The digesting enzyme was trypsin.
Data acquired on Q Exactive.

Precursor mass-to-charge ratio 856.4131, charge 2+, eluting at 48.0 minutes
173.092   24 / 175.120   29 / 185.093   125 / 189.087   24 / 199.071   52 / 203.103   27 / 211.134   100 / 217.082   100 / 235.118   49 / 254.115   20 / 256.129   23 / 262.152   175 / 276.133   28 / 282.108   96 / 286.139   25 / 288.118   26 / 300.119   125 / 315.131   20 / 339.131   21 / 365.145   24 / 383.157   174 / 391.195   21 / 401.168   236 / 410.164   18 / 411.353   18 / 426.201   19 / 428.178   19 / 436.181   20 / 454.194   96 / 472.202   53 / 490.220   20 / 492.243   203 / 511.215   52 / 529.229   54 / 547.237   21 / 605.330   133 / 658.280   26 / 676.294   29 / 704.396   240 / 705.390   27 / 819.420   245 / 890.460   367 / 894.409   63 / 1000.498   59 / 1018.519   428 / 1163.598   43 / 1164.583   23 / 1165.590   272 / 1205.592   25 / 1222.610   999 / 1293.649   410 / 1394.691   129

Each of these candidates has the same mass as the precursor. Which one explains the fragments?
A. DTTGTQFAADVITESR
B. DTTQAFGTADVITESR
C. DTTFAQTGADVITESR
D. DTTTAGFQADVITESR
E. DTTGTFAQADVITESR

D, peptide DTTTAGFQADVITESR. Count the b and y ions that match: 10 for A, 10 for B, 10 for C, 16 for D and 11 for E.

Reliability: 99%
Peak assignments: {"1222.610": "y11", "1018.519": "y9", "1293.649": "y12", "890.460": "y8", "1165.590": "y10", "819.420": "y7", "704.396": "y6", "401.168": "b4-H2O", "492.243": "y4", "262.152": "y2", "605.330": "y5", "1394.691": "y13", "185.093": "int TT-H2O", "300.119": "b3-H2O", "217.082": "b2", "529.229": "b6-H2O", "472.202": "b5-H2O", "199.071": "b2-H2O", "175.120": "y1", "676.294": "b7-H2O", "276.133": "int FQ", "203.103": "int TT", "286.139": "int ADV", "1205.592": "y11-NH3", "189.087": "a2", "173.092": "int TA", "547.237": "b6", "391.195": "y3", "315.131": "int QAD", "490.220": "b5"}